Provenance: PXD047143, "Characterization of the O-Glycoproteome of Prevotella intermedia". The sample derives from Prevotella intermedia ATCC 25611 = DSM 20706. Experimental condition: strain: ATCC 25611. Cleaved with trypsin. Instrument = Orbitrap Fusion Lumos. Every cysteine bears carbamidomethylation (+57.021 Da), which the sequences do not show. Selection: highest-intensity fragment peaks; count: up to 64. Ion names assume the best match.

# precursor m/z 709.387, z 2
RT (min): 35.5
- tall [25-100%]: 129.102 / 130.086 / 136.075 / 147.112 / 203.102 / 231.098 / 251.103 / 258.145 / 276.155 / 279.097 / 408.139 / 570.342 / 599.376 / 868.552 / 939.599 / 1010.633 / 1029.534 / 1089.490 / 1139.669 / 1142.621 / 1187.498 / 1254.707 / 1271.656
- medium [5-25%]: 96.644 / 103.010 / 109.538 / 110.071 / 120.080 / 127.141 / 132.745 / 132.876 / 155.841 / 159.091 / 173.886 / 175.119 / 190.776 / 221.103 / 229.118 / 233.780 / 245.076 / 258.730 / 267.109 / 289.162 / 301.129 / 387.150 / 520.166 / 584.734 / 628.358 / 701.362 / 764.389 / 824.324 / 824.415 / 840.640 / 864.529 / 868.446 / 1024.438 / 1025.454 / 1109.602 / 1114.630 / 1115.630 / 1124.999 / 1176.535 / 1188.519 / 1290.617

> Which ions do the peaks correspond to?
y1 +K 147.112; y2 +E 276.155; y5 +PLI 599.376; y7 +LR 868.552; y8 +A 939.599; y9 +A 1010.633; y10 +E 1139.669; y10++ 570.342; y11 +D 1254.707; b2 +YD 279.097; b3 +E 408.139; b9 1029.534; b10 +I 1142.621; b11 +E 1271.656; y1-H2O 129.102; y1-NH3 130.086; y2-H2O 258.145; a2 251.103; a10 1114.630; internal DE 245.076; internal DEAA 387.150; immonium Y 136.075; a10 isotope 1115.630

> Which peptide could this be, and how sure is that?
YDEAALRPLIEK
Chance of being right: 99%

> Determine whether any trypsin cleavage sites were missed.
Zero missed sites.

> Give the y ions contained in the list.
y1, y2, y5, y7, y8, y9, y10 and y11.

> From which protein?
Peptidase M16 (PIOMA14_I_1625, A0A0S3UKV3), residues 721 to 732 (not unique: other genes encoding it, 1).